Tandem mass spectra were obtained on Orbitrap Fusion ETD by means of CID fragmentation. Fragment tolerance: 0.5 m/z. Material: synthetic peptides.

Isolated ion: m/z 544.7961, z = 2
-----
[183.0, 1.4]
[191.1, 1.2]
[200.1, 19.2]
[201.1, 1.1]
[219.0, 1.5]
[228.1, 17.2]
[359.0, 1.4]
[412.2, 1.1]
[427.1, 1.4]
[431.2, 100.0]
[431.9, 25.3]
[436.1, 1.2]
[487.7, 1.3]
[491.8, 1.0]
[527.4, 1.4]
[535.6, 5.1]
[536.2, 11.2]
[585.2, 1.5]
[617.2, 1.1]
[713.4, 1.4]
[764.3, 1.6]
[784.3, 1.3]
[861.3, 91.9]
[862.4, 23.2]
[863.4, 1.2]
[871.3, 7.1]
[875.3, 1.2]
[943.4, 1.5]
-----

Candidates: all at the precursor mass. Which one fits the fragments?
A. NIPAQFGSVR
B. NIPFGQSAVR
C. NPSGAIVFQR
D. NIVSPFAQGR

B
Matched b and y ions by option: 5 for A, 7 for B, 2 for C and 4 for D.

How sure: very strong, 99%
Labelled peaks: y8 (861.3), y8^2+ (431.2), b2 +NI (228.1), a2 (200.1), precursor-18^2+ (535.6), y8 iso1 (862.4)